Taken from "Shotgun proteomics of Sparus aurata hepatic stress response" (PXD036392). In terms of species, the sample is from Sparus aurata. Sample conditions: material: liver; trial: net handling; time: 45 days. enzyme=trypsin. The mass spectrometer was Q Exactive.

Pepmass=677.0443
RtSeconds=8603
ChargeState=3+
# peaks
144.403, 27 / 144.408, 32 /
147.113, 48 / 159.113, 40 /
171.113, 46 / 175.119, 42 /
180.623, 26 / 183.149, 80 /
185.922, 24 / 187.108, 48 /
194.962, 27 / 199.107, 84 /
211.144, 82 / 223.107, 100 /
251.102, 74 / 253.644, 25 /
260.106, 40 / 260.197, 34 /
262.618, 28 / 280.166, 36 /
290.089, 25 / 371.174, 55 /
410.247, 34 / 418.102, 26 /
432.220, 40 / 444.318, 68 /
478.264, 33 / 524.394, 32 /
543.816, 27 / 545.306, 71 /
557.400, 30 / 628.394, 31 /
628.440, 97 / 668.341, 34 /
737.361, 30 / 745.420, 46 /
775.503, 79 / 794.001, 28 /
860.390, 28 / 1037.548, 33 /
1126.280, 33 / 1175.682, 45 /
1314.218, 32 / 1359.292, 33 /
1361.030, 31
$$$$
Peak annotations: 147.113 y1 +K, 260.197 y2 +L, 444.318 y4 +AL, 557.400 y5 +L, 628.440 y6 +A, 775.503 y7 +F, 1175.682 y11, 187.108 b2 +VS, 543.816 y10-H2O^2, 737.361 b7-H2O, 159.113 a2, 371.174 internal PLC[Carbamidomethyl], 668.341 internal PTPLC[Carbamidomethyl]V
Match: VSPTPLC[Carbamidomethyl]VANTNFALALLK - 90%
Calculated mass: 2028.1078 Da
Error: +1.6 ppm
Matched intensity: 32%
Bonds covered: 8 of 18
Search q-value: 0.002
Organism: Sparus aurata
Neutral mass: 2028.111 Da